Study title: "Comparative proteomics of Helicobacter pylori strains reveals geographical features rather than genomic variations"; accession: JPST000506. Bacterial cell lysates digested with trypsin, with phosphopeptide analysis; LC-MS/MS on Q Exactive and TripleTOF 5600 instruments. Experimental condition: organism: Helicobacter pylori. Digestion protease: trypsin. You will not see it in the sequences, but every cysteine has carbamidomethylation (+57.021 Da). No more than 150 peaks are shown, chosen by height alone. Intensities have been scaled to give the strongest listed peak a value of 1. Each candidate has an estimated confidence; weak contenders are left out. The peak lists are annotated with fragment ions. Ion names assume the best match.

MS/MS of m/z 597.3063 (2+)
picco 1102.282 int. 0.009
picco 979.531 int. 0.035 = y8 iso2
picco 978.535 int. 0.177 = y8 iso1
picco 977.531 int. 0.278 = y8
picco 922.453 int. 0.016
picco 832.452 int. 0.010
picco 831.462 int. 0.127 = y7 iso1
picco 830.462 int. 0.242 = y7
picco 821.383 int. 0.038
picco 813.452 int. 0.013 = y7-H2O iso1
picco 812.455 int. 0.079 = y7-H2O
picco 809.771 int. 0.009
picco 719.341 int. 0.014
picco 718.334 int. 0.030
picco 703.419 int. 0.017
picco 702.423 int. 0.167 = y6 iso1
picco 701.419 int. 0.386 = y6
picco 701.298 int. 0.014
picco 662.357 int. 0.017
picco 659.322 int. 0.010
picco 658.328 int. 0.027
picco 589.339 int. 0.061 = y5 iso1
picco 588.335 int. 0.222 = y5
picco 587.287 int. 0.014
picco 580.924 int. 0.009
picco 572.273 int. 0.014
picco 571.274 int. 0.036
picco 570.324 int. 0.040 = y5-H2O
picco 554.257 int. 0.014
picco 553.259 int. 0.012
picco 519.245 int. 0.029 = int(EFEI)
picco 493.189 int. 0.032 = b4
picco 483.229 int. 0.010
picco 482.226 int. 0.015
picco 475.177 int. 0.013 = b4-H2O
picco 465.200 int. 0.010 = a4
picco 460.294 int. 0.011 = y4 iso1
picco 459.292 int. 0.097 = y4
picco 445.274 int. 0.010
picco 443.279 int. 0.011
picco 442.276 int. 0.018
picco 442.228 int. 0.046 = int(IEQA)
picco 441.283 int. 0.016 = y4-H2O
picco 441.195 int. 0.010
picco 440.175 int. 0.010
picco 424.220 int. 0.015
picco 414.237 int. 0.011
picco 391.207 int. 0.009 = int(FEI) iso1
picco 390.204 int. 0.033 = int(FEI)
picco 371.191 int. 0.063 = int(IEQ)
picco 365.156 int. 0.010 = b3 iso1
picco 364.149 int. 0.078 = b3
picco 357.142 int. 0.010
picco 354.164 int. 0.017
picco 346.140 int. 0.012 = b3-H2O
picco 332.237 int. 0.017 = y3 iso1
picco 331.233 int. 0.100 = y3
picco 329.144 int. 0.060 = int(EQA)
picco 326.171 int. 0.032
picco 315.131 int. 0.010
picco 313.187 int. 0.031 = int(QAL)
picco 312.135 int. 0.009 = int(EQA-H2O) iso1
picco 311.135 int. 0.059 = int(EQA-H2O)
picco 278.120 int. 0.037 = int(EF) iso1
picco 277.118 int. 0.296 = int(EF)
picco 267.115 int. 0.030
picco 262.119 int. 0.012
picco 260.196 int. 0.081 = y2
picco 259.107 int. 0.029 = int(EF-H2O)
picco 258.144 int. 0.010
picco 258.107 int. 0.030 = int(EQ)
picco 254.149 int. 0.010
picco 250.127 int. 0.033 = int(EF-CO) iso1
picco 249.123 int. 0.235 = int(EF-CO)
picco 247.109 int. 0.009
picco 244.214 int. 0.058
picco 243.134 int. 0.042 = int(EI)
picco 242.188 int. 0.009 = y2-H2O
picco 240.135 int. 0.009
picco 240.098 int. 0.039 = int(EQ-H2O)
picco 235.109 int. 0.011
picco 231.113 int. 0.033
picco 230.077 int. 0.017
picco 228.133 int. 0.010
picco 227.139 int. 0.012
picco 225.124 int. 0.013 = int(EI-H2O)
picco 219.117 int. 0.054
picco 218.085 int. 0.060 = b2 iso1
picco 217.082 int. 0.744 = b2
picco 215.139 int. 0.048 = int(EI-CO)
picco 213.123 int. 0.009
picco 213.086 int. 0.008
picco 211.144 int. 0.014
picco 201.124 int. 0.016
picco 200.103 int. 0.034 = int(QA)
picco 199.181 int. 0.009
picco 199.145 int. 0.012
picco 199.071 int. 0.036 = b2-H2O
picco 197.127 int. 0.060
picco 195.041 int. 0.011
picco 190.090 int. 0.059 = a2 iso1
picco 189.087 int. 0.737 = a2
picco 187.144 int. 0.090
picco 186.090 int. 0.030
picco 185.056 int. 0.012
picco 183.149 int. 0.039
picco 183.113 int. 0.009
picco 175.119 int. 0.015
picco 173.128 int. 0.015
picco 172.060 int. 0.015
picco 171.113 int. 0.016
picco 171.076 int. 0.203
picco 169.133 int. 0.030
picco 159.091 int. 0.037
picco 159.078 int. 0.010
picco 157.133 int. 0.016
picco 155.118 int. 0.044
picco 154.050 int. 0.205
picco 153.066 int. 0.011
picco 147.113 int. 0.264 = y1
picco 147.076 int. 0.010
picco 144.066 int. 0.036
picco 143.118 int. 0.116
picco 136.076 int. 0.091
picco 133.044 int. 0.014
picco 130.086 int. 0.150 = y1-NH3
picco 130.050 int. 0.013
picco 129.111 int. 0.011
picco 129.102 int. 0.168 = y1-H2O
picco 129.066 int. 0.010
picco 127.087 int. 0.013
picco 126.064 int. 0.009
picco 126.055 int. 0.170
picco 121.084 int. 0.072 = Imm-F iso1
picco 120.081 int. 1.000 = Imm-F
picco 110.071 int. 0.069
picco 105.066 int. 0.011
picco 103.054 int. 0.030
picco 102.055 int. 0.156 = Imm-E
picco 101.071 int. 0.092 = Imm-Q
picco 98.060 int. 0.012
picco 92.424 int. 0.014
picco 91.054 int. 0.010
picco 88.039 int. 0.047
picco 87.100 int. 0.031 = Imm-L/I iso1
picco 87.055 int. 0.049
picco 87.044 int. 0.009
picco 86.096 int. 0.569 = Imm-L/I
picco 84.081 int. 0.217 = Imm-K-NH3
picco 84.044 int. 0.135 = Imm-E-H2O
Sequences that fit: {"SEFEIEQALK": "99%"}
Mods: none; Calculated monoisotopic mass: 1192.5976 Da; Matched intensity: 77%; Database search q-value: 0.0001; From protein: Diaminopimelate decarboxylase (lysA, A0AAE7P636); Protein positions: 93-102; Precursor neutral mass: 1192.598 Da; Residues the ladder does not order: S1-E2